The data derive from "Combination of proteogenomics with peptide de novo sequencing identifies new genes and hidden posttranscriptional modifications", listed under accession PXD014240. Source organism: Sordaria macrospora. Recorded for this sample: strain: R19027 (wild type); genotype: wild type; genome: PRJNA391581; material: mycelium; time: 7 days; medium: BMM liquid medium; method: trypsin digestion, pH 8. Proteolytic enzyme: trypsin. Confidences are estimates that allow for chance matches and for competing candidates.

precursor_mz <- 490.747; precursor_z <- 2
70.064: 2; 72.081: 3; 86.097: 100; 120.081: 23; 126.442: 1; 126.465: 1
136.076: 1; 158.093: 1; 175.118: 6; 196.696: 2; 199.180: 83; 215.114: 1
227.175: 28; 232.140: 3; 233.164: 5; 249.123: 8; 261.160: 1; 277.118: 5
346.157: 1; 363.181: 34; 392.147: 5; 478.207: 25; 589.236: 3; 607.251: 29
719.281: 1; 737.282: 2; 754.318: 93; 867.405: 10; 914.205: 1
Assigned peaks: immonium L/I (86.097), immonium F (120.081), y1-NH3 (158.093), y1 (175.118), a2 (199.180), y2-NH3 (215.114), b2 (227.175), y2 (232.140), int LF-CO (233.164), int FE-CO (249.123), int LF (261.160), int FE (277.118), y3-NH3 (346.157), y3 (363.181), int FED (392.147), y4 (478.207), y5-H2O (589.236), y5 (607.251), y6 (754.318), y7 (867.405)
Peptide call: LLFEDMGR
Posterior probability: 99%
Molecular formula: C43H69N11O13S
Explained intensity: 97%
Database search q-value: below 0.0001
Organism: Sordaria macrospora
Measured neutral mass: 979.479 Da
Stretches of unproven order: none